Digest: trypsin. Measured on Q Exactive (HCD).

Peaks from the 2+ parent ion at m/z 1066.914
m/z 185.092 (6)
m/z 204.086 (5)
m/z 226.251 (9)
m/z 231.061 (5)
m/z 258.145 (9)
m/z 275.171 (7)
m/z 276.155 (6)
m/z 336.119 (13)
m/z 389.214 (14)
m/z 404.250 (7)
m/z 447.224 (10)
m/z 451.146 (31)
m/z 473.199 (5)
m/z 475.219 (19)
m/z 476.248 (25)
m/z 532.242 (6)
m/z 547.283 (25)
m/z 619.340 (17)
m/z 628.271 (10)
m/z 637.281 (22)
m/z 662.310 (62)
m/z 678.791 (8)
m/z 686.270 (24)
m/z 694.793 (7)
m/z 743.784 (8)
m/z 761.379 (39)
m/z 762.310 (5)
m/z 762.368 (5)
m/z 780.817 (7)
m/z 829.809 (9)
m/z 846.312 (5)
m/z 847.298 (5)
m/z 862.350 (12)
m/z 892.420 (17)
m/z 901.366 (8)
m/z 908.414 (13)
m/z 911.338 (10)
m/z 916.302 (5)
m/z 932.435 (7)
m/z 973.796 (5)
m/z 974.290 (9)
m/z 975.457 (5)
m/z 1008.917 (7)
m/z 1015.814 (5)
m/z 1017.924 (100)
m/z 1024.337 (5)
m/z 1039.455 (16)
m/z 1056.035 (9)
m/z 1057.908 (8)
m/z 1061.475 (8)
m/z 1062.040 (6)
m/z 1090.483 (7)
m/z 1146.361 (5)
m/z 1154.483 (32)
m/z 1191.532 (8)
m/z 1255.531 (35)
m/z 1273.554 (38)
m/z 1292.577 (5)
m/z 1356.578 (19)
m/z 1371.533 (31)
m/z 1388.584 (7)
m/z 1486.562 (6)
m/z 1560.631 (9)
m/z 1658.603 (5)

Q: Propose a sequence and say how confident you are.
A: [Gln->pyro-Glu]-QSIYGDDPDEES[Phospho]DSGAKEK, 0.98

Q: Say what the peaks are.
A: {"1017.924": "parent-H3PO4^2+", "1273.554": "y12-H3PO4", "451.146": "internal-YGDD", "1371.533": "y12", "686.270": "y12^2+", "637.281": "y12-H3PO4^2+", "475.219": "b4", "619.340": "y6", "336.119": "internal-YGD", "862.350": "y16-H3PO4^2+", "447.224": "a4", "911.338": "y16^2+", "258.145": "y2-H2O", "1560.631": "y15-H3PO4", "829.809": "y15^2+", "901.366": "y8", "1057.908": "parent-H2O^2+", "743.784": "y13^2+", "1061.475": "y10-H3PO4", "780.817": "y15-H3PO4^2+", "932.435": "y9-H3PO4", "404.250": "y3", "1388.584": "y13-H3PO4", "694.793": "y13-H3PO4^2+", "1486.562": "y13", "532.242": "b5", "276.155": "y2", "1658.603": "y15", "231.061": "internal-DD"}

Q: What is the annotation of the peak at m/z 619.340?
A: What appears at m/z 619.340 is y6, namely the last 6 residues (SGAKEK), charge 1+.

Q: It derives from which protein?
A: ATP-dependent DNA helicase 2 subunit KU70 (KU70, Q9FQ08), residues 542 to 560.

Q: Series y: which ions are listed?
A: y2, y3, y6, y8, y12, y13, y15 and y16.

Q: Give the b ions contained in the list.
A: b4 and b5.